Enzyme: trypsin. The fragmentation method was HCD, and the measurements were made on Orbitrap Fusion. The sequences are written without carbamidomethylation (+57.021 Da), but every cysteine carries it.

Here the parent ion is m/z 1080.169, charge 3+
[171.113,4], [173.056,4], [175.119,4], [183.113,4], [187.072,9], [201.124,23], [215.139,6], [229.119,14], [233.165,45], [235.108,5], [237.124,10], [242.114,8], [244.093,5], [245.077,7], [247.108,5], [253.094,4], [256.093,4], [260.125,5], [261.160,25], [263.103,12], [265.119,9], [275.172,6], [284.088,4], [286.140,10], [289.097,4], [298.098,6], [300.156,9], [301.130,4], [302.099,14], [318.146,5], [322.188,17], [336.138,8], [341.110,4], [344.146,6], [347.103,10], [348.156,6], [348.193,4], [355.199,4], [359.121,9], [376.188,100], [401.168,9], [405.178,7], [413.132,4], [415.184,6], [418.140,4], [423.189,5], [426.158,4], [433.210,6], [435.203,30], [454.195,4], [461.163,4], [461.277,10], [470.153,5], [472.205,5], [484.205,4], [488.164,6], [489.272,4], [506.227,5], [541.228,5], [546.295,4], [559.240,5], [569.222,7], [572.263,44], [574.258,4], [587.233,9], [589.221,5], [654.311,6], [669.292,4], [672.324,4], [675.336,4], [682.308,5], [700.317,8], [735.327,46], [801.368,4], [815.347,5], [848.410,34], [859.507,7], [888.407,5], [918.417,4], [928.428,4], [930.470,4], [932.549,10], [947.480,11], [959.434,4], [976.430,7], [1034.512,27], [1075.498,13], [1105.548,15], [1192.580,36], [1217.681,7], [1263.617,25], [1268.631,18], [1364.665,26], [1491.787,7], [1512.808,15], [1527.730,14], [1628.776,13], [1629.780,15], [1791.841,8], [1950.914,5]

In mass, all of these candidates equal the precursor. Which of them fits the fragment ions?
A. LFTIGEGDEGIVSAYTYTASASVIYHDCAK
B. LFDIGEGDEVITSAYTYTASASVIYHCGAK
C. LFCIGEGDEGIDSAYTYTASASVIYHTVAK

Answer B: LFDIGEGDEVITSAYTYTASASVIYHCGAK.

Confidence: high, 90%
Peaks accounted for:
171.113 int(IG)
173.056 int(GD)
187.072 int(GE)
201.124 y2-17
215.139 int(IT)
229.119 int(DI)
233.165 a2
235.108 int(AY)
237.124 int(YT-28)
242.114 int(TSA-18)
244.093 int(GEG)
245.077 int(DE)
247.108 int(YT-18)
260.125 int(TSA)
261.160 b2
263.103 int(FD)
265.119 int(YT)
275.172 y3
284.088 int(EGD-18)
286.140 int(DIG)
289.097 int(CGA)
298.098 int(HC)
300.156 int(IGE)
301.130 int(YH)
302.099 int(EGD)
344.146 int(DEV)
348.193 a3
359.121 int(GEGD)
376.188 b3
401.168 int(GDEV)
415.184 int(DIGE)
423.189 int(TSAY)
426.158 int(HCGA)
433.210 int(FDIG)
435.203 y4
461.163 int(YHC)
461.277 a4
489.272 b4
546.295 b5
572.263 y5
675.336 b6
735.327 y6
848.410 y7
947.480 y8
976.430 b9
1034.512 y9
1075.498 b10
1105.548 y10
1192.580 y11
1263.617 y12
1364.665 y13
1527.730 y14
1628.776 y15
1629.780 y15 isotope
1791.841 y16